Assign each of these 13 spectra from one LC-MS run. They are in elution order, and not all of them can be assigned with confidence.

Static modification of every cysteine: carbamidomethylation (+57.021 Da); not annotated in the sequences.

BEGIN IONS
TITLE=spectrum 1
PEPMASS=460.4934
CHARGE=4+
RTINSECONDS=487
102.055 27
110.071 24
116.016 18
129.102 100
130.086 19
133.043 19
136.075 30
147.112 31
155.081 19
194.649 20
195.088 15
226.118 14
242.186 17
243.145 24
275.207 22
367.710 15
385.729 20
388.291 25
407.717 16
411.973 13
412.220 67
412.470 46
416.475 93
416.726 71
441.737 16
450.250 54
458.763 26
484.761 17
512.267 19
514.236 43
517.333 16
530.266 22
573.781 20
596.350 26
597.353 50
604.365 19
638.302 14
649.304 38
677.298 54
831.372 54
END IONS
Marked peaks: none made
Top candidate: not identified

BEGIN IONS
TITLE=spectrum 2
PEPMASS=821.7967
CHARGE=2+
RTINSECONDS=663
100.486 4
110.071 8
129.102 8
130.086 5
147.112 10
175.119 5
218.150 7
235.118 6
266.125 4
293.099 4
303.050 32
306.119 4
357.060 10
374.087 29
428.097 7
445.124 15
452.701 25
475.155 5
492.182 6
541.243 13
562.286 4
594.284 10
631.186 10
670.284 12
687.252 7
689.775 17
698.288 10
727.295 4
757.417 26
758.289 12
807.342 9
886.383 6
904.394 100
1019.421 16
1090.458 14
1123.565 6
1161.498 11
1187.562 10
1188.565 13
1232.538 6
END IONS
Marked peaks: none made
Top candidate: no reliable match

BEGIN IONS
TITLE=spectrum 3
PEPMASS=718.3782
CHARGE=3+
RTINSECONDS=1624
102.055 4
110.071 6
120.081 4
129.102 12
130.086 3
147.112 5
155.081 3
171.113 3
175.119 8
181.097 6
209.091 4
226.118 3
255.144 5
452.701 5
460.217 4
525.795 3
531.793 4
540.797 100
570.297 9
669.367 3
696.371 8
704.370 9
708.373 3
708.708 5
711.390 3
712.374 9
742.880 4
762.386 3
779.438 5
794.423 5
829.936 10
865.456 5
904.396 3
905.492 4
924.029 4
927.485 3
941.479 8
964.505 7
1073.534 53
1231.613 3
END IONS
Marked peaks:
ion	m/z
y1	175.119
y6	570.297
y7	669.367
y11^2	540.797
y14^2	696.371
b2	209.091
b8	762.386
b11	1073.534
b13	1231.613
b15^2	742.880
b20^2	941.479
y2-NH3	255.144
y9-NH3	905.492
y11-H2O^2	531.793
y16-NH3^2	794.423
y17-NH3^2	829.936
y18-NH3^2	865.456
y20-NH3^2	964.505
b5-H2O	460.217
a2	181.097
precursor-H2O^3	712.374
int(PG)	155.081
Top candidate: [-17.0265]-QPPTAAGRPVDASPRVPGGSPR
Match confidence: 90%

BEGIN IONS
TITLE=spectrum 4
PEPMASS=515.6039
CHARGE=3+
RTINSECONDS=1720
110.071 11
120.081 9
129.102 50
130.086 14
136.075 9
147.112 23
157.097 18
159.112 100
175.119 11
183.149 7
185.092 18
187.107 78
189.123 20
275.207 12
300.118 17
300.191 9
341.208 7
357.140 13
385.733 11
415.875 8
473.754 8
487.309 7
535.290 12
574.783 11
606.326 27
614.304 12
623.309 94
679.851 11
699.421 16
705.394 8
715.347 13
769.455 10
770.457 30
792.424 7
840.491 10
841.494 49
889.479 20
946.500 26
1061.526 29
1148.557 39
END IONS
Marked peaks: none made
Top candidate: unassigned

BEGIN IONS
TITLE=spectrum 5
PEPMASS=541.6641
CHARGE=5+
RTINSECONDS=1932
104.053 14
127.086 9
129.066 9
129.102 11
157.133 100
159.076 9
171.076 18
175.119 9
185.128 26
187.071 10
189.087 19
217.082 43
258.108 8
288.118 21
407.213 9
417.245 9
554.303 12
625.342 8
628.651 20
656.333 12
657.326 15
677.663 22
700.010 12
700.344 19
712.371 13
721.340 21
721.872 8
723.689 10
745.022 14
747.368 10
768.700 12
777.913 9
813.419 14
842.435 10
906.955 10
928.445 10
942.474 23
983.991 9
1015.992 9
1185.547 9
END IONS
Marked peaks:
ion	m/z
y1	175.119
y3	417.245
y4	554.303
y5	625.342
y6	712.371
y7	813.419
y7^2	407.213
y8	928.445
y10	1185.547
y11^2	657.326
y13^2	777.913
y14^2	842.435
y15^2	906.955
y16^2	942.474
y16^3	628.651
y17^2	1015.992
y17^3	677.663
y18^3	721.340
y19^3	745.022
y20^3	768.700
b2	185.128
y17-CH4SO^2	983.991
a2	157.133
int(SA)	159.076
int(TS-H2O)	171.076
int(DA)	187.071
int(TS)	189.087
int(TD)	217.082
int(EQ)	258.108
int(TDA)	288.118
M immonium	104.053
Top candidate: AITDAAMM[+15.9949]AEELKKEQDTSAHLER
Match confidence: 90%
Other contenders: AITDAAM[+15.9949]MAEELKKEQDTSAHLER (10%)
Positional isomers that this scan does not fully resolve.

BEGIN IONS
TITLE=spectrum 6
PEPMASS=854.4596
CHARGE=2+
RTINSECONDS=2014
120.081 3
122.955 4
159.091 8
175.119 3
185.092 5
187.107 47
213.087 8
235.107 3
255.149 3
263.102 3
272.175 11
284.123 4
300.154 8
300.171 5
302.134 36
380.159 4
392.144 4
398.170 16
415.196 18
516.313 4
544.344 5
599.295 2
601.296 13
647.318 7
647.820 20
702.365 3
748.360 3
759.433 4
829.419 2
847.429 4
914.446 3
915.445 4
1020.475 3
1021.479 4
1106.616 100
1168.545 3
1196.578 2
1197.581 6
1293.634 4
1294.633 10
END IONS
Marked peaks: none made
Top candidate: not identified
Seems to contain ions of: IADLPPANPDHIGGYR, charge 2, m/z 853.44; its peaks: y1 175.119, b3 300.154, y6 702.365, y8 914.446, y11 1196.578, y12 1293.634

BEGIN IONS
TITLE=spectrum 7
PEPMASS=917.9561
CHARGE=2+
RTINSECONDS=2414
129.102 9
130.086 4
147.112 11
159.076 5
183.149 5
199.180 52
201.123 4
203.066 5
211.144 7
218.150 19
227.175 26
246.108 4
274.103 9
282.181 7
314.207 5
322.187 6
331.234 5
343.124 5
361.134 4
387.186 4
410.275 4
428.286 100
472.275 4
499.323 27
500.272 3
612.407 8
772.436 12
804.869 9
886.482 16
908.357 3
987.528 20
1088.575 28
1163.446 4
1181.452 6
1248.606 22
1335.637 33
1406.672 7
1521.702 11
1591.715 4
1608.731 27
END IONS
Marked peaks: none made
Top candidate: no confident match

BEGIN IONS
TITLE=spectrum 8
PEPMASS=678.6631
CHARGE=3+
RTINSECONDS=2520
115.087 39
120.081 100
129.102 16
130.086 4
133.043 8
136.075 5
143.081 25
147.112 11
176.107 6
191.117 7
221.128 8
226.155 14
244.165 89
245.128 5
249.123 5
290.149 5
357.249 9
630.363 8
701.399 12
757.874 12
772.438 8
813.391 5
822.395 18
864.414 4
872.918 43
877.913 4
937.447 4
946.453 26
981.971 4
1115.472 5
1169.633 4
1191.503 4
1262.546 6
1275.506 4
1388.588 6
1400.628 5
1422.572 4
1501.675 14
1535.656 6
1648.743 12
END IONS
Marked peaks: none made
Top candidate: no reliable match

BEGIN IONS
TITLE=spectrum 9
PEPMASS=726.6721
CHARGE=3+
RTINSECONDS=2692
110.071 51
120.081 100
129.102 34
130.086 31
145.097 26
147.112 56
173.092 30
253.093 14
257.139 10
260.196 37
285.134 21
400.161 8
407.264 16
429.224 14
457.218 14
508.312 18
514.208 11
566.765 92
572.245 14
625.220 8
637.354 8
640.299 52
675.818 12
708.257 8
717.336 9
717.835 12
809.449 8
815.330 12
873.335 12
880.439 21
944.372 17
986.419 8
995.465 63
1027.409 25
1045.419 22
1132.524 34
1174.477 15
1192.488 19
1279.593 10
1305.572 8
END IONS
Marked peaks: none made
Top candidate: no reliable match

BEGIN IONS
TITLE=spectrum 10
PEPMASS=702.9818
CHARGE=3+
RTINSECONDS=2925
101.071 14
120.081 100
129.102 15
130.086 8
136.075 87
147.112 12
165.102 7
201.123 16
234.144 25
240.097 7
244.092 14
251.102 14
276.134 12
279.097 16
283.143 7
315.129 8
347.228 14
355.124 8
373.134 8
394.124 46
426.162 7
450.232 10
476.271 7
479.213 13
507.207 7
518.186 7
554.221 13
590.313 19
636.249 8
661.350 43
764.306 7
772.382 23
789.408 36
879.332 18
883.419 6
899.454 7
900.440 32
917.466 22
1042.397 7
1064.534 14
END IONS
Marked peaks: none made
Top candidate: unidentified

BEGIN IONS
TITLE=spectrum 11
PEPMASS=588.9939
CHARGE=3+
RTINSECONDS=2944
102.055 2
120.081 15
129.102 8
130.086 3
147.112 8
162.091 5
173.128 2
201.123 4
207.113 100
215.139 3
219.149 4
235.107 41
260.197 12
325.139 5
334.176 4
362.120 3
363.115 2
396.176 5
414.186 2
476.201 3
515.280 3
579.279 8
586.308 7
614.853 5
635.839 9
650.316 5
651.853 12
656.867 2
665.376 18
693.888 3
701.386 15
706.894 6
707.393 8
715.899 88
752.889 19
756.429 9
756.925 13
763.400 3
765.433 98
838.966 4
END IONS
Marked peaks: none made
Top candidate: unassigned

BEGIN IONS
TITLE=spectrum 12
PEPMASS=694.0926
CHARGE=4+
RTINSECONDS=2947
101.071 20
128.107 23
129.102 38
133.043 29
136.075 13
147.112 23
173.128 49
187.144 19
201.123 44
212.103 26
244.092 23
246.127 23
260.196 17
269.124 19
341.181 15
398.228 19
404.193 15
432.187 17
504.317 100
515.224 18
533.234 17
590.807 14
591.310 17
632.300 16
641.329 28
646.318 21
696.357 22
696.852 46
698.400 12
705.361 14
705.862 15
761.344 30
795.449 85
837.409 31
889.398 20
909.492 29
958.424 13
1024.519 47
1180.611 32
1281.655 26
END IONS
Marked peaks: none made
Top candidate: none found
Seems to contain ions of: VTPNGYTLDQCIQTGVDNPGHPFIK, charge 4, m/z 693.59; its peaks: y1 147.112, b2 201.123, y2 260.196, y4 504.317, b6 632.300, y6 698.400, y7 795.449, y8 909.492, y9 1024.519, y11 1180.611, y12 1281.655

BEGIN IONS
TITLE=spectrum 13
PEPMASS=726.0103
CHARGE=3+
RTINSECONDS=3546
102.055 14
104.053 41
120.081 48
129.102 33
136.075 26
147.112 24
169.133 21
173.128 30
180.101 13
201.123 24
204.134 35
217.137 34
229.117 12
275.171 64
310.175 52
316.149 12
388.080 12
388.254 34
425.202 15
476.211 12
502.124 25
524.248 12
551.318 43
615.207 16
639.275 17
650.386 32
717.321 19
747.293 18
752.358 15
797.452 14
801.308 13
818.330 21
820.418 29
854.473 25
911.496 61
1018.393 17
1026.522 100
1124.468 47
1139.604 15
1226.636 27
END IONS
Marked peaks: none made
Top candidate: no confident match

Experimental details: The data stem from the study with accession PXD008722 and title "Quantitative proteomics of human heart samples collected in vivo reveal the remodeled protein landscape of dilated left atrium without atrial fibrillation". Sample species: Homo sapiens. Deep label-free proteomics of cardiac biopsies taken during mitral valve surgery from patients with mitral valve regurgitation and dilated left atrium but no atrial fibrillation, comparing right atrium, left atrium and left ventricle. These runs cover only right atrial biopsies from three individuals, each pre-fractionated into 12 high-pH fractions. Tissue homogenized, TCA precipitated, reduced/alkylated, Lys-C/trypsin in-solution digest, C18 SepPak desalting, high-pH reversed-phase prefractionation into 12 fractions; nano-LC C18 1 h gradient, Q Exactive HF, positive ESI, data-dependent Top12 HCD. Sample conditions: material: right atrium biopsy; clinical group: mitral valve regurgitation; fraction: 11. The peptides result from digestion with trypsin. The fragmentation method was HCD.